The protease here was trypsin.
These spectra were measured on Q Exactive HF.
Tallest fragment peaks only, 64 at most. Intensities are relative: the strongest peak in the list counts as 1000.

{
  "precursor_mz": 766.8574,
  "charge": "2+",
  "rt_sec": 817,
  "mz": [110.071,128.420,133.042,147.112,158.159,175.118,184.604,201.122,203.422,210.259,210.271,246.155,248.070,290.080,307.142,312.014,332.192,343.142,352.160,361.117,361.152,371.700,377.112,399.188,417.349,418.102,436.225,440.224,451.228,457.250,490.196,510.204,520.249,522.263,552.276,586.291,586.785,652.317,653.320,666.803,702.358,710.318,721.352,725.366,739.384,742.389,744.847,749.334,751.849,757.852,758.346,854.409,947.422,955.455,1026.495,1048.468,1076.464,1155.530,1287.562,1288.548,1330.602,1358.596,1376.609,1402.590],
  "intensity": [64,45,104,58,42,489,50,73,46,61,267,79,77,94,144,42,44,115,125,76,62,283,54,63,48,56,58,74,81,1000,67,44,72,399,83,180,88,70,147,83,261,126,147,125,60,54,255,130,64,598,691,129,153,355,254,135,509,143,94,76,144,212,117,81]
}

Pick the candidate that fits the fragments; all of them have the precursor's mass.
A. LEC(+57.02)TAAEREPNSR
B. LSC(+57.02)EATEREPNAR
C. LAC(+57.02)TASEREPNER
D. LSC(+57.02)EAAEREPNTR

Candidate B. b and y ions matched: 3 for A, 18 for B, 3 for C and 10 for D.

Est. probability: 0.99
Peak identities: 175.118 = y_1+, 246.155 = y_2+, 457.250 = y_4+, 586.291 = y_5+, 742.389 = y_6+, 371.700 = y_6++, 436.225 = y_7++, 522.263 = y_9++, 586.785 = y_10++, 666.803 = y_11++, 710.318 = y_12++, 201.122 = b_2+, 361.152 = b_3+, 490.196 = b_4+, 947.422 = b_8+, 1076.464 = b_9+, 1287.562 = b_11+, 1358.596 = b_12+, 440.224 = y_4-NH3+, 725.366 = y_6-NH3+, 854.409 = y_7-NH3+, 955.455 = y_8-NH3+, 1026.495 = y_9-NH3+, 1402.590 = y_12-NH3+, 343.142 = b_3-H2O+, 1048.468 = a_9+, 1330.602 = a_12+, 757.852 = precursor-H2O++, 758.346 = precursor-NH3++, 248.070 = internal SC(+57.02), 290.080 = internal C(+57.02)E, 361.117 = internal C(+57.02)EA, 377.112 = internal SC(+57.02)E, 133.042 = imm(C(cam))